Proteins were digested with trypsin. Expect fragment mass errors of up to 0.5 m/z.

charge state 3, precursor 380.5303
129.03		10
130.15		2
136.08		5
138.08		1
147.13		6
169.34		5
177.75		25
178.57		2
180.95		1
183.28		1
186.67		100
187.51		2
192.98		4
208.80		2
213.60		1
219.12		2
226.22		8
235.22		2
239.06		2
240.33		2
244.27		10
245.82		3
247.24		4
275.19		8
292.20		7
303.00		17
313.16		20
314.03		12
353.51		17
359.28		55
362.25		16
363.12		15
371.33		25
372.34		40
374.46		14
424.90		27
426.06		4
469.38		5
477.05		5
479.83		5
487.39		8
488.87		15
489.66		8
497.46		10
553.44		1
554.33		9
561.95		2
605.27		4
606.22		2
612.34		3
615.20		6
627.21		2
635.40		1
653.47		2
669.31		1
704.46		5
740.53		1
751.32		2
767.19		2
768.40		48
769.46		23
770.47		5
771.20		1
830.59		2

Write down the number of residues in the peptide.
Length: 9 residues.

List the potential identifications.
{"YKDM[Oxidation]VDPKK": "very high"}

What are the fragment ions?
m/z 186.67: y3++
m/z 768.40: b6+
m/z 372.34: y3+
m/z 424.90: y7++
m/z 769.46: b6+ isotope
m/z 244.27: y4++
m/z 497.46: b8++
m/z 554.33: b4+
m/z 275.19: y2+ or b2-NH3+
m/z 487.39: y4+
m/z 292.20: b2+
m/z 147.13: y1+
m/z 479.83: y8-H2O++
m/z 469.38: y4-H2O+
m/z 235.22: y4-H2O++
m/z 751.32: b6-NH3+

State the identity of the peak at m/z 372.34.
The ion observed at m/z 372.34 is y3+. It represents the last 3 residues (PKK), charge 1+.

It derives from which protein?
Sodium- and chloride-dependent neutral and basic amino acid transporter B(0+) (SLC6A14, Q9UN76), residues 618 to 626.